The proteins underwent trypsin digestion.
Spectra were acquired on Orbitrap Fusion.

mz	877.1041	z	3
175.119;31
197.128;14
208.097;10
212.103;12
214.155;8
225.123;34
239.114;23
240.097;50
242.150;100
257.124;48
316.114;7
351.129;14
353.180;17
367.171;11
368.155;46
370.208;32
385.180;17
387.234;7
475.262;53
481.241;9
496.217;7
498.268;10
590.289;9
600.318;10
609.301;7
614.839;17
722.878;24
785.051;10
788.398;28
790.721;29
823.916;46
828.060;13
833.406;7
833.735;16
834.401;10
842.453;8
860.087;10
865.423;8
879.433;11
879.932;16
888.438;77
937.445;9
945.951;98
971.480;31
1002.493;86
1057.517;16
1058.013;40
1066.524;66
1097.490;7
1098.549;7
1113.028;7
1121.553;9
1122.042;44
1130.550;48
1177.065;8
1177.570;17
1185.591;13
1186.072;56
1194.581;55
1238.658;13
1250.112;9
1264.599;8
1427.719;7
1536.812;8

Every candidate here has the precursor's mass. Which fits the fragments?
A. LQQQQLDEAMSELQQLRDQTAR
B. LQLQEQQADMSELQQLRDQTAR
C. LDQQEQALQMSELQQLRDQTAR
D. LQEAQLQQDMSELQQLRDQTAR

A (LQQQQLDEAMSELQQLRDQTAR). The counts of b and y ions that match are 16 for A, 8 for B, 6 for C and 8 for D.

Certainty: almost certain, 99%
Annotated peaks: 175.119 -> y(1) | 214.155 -> a(2) | 225.123 -> b(2)-NH3 | 242.150 -> b(2) | 257.124 -> int(QQ) | 316.114 -> int(DEA) | 353.180 -> b(3)-NH3 | 370.208 -> b(3) | 385.180 -> int(QQQ) | 475.262 -> y(4) | 481.241 -> b(4)-NH3 | 498.268 -> b(4) | 590.289 -> y(5) | 609.301 -> b(5)-NH3 | 614.839 -> y(10)++ | 722.878 -> y(12)++ | 788.398 -> y(13)++ | 823.916 -> y(14)++ | 842.453 -> y(7)-NH3 | 879.433 -> y(15)-H2O++ | 879.932 -> y(15)-NH3++ | 888.438 -> y(15)++ | 937.445 -> y(16)-NH3++ | 945.951 -> y(16)++ | 1002.493 -> y(17)++ | 1057.517 -> y(18)-H2O++ | 1058.013 -> y(18)-NH3++ | 1066.524 -> y(18)++ | 1121.553 -> y(19)-H2O++ | 1122.042 -> y(19)-NH3++ | 1130.550 -> y(19)++ | 1186.072 -> y(20)-NH3++ | 1194.581 -> y(20)++ | 1427.719 -> y(12)-NH3